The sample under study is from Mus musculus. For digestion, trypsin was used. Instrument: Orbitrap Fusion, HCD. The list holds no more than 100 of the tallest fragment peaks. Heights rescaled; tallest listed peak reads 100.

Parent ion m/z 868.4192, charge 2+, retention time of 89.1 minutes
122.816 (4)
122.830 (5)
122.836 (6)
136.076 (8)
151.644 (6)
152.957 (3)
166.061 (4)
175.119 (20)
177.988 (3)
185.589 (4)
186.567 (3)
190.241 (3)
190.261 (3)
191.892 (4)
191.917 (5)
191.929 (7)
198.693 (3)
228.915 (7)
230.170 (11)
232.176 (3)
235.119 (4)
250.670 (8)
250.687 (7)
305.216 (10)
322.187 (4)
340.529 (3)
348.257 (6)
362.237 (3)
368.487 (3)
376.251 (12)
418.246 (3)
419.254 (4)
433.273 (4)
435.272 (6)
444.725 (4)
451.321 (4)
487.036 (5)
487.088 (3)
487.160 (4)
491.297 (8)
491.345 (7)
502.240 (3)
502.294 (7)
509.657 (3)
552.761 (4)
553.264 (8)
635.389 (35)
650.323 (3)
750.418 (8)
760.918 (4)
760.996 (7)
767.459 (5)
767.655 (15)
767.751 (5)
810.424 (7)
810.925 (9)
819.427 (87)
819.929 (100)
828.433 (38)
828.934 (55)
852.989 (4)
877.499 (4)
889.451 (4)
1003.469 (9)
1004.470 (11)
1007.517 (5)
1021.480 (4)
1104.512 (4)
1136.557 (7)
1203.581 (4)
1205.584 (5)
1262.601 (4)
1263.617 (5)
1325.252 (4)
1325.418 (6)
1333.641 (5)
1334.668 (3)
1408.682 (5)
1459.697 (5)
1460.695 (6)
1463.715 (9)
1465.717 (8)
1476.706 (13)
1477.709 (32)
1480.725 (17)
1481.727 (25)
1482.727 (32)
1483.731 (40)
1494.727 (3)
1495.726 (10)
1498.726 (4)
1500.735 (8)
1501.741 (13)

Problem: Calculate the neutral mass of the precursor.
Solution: By the relation M = (m/z − 1.00728) × 2, M is 1734.824 Da.

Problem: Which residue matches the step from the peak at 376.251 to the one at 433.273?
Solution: Taking the difference yields 57.022, in agreement with glycine (G), residue mass 57.021.

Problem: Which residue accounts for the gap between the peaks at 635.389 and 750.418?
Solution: A gap of 115.029 fits aspartate (D), residue mass 115.027.

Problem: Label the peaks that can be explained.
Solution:
175.119 y1
322.187 y2
435.272 y3
635.389 y5
750.418 y6
1007.517 y8
1136.557 y9
376.251 b1
433.273 b2
418.246 y3-NH3
1205.584 y10-H3PO4
1262.601 y11-H3PO4
502.294 b3-H3PO4
1003.469 b7-H3PO4
1104.512 b8-H3PO4
1203.581 b9-H3PO4
348.257 a1
819.427 p-H3PO4²⁺
305.216 intact tag
819.929 p-H3PO4²⁺ M+1
1004.470 b7-H3PO4 M+1

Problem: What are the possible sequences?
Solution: [TMTpro]-AGS[Phospho]EQEDTVLFR (prob. 0.99)

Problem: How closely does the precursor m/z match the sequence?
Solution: A theoretical m/z of 868.4148 puts the error at +5.1 ppm.

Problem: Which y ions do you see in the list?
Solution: y1, y2, y3, y5, y6, y8 and y9.